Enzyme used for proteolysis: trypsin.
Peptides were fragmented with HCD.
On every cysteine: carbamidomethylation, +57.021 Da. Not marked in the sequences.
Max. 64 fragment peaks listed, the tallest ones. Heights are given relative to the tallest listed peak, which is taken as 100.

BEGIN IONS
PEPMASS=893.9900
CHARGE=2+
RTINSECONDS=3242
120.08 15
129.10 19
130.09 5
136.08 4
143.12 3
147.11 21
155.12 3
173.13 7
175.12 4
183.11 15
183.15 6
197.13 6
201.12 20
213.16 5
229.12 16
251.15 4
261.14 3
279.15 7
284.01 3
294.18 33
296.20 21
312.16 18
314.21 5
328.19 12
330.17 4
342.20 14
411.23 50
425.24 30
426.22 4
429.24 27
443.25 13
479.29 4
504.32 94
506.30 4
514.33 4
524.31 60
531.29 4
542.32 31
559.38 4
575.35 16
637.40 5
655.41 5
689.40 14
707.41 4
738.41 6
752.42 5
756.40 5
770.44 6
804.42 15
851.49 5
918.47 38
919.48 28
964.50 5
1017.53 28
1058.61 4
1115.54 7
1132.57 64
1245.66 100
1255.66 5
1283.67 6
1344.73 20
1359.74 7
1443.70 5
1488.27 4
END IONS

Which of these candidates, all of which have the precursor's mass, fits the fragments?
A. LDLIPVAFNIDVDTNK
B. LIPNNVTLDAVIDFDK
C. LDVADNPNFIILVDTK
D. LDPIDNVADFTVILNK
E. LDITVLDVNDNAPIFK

Choice E (LDITVLDVNDNAPIFK). Matches among the b and y ions: 5 for A, 2 for B, 3 for C, 2 for D and 18 for E.

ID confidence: 0.99
Fragment ions: 1245.66 = y11 | 504.32 = y4 | 1132.57 = y10 | 524.31 = b5-H2O | 918.47 = y8 | 294.18 = y2 | 542.32 = b5 | 425.24 = b4-H2O | 1017.53 = y9 | 429.24 = internal-DITV | 147.11 = y1 | 1344.73 = y12 | 201.12 = a2 | 129.10 = y1-H2O | 312.16 = internal-DIT-H2O | 575.35 = y5 | 229.12 = b2 | 120.08 = immonium F | 804.42 = y7 | 342.20 = b3 | 689.40 = y6 | 443.25 = b4 | 328.19 = internal-VLD | 1115.54 = y10-NH3 | 770.44 = b7 | 1283.67 = b12 | 752.42 = b7-H2O | 213.16 = internal-VL | 655.41 = b6 | 851.49 = b8-H2O | 1255.66 = a12 | 637.40 = b6-H2O | 314.21 = a3 | 130.09 = y1-NH3 | 514.33 = a5 | 330.17 = internal-DIT